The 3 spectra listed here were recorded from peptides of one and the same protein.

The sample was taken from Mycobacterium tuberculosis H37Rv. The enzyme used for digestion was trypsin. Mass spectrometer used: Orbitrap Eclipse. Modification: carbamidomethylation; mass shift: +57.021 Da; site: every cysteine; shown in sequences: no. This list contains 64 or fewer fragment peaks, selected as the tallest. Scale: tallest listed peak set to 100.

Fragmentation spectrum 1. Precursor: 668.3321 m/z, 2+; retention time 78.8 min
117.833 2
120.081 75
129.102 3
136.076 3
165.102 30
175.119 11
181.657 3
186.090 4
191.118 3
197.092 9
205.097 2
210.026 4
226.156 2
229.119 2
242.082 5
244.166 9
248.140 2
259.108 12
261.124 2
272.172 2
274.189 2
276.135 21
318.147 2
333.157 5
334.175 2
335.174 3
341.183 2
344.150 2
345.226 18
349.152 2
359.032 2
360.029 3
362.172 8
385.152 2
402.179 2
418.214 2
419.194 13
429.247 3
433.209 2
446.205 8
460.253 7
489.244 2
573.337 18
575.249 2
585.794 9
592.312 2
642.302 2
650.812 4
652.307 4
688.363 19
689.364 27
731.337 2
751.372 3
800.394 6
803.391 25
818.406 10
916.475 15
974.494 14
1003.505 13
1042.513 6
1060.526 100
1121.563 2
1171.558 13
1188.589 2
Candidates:
#1 FQGSLDDLDAVR, probability 99%
Fragment assignments: 120.08 (immonium F) | 175.12 (y1) | 186.09 (internal QG) | 229.12 (internal LD) | 248.14 (a2) | 259.11 (b2-NH3) | 274.19 (y2) | 276.14 (b2) | 333.16 (b3) | 345.23 (y3) | 402.18 (b4-H2O) | 460.25 (y4) | 573.34 (y5) | 585.79 (y11-H2O^2) | 688.36 (y6) | 803.39 (y7) | 916.48 (y8) | 1003.51 (y9) | 1042.51 (y10-H2O) | 1060.53 (y10) | 1171.56 (y11-NH3) | 1188.59 (y11)

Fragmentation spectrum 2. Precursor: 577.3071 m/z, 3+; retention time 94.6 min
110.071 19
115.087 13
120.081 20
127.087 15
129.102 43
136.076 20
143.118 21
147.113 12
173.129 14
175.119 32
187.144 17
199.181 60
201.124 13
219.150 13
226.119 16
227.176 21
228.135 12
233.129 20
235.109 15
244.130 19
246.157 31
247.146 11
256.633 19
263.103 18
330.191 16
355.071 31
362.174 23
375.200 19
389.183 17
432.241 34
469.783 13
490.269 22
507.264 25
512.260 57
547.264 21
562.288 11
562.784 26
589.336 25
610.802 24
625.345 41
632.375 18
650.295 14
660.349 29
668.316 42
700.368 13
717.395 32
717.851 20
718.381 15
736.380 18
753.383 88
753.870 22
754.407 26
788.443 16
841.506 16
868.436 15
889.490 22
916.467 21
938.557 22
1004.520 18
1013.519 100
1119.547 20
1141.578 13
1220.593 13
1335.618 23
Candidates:
#1 KDFVVQPYQIHEAR, probability 99%
Fragment assignments: 110.07 (immonium H) | 120.08 (immonium F) | 136.08 (immonium Y) | 175.12 (y1) | 226.12 (b2-H2O) | 244.13 (b2) | 246.16 (y2) | 256.63 (y4^2) | 362.17 (internal DFV) | 375.20 (y3) | 389.18 (internal QPY) | 490.27 (b4) | 507.26 (y8^2) | 512.26 (y4) | 562.29 (y9-H2O^2) | 562.78 (y9-NH3^2) | 589.34 (b5) | 625.35 (y5) | 700.37 (b6-NH3) | 717.40 (b6) | 736.38 (y6-NH3) | 916.47 (y7) | 1013.52 (y8) | 1141.58 (y9)

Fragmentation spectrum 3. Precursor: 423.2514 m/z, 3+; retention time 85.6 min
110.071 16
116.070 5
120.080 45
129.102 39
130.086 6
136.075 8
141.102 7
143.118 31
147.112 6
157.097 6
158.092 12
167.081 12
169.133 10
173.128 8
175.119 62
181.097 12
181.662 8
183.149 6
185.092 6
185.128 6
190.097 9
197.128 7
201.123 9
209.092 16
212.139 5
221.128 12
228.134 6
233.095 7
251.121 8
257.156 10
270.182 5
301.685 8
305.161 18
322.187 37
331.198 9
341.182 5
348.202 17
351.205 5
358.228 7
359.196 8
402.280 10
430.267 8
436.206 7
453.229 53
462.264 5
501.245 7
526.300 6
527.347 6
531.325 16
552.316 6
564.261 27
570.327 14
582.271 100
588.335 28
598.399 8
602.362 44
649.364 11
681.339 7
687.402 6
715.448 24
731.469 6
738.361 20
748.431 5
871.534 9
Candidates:
#1 EPGIGVIAEVKR, probability 99%
Fragment assignments: 158.09 (y1-NH3) | 175.12 (y1) | 209.09 (b2-H2O) | 228.13 (internal GIG) | 257.16 (y4-H2O^2) | 270.18 (internal IGV) | 301.69 (y5^2) | 358.23 (y6^2) | 402.28 (y3) | 531.33 (y4) | 602.36 (y5) | 715.45 (y6) | 871.53 (y8)

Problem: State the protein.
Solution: Indole-3-glycerol phosphate synthase (trpC, P9WFX7).

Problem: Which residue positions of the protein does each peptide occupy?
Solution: EPGIGVIAEVKR (49-60), FQGSLDDLDAVR (98-109), KDFVVQPYQIHEAR (119-132).

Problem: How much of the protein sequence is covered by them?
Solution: Sequence coverage: 38/272 residues, 14%.